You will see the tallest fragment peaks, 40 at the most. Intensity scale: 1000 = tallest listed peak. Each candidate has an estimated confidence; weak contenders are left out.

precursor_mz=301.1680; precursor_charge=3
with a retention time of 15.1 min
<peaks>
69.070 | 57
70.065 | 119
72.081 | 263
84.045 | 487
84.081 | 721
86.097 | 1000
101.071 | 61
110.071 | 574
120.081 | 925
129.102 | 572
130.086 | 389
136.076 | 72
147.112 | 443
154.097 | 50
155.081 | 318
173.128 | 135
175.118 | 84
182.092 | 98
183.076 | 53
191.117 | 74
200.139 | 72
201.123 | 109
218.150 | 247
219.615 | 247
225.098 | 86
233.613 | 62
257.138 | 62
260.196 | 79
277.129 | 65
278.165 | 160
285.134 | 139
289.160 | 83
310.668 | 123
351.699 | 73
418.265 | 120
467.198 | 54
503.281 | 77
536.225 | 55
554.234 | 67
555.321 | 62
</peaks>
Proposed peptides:
1. QAFHSIAK, probability 0.99
Modifications: none; Elemental formula: C41H64N12O11; Cleavages seen: 5 of 7
Explained peaks:
- y1, 147.112
- y2, 218.150
- y4, 418.265
- y5, 555.321
- y5^2+, 278.165
- y6^2+, 351.699
- y1-H2O, 129.102
- y1-NH3, 130.086
- y2-H2O, 200.139
- y2-NH3, 201.123
- b2-H2O, 182.092
- b2-NH3, 183.076
- b4-NH3, 467.198
- b4-H2O^2+, 233.613
- b5-NH3, 554.234
- b5-H2O^2+, 277.129
- a1, 101.071
- int(HS), 225.098
- int(FH-CO), 257.138
- int(FH), 285.134
- Imm-Q-NH3, 84.045
- Imm-K-NH3, 84.081
- Imm-L/I, 86.097
- Imm-H, 110.071
- Imm-F, 120.081

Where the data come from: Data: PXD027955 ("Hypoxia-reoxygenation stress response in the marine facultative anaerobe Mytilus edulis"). The material is from Mytilus edulis. Proteins were cut into peptides with trypsin. The instrument was Q Exactive.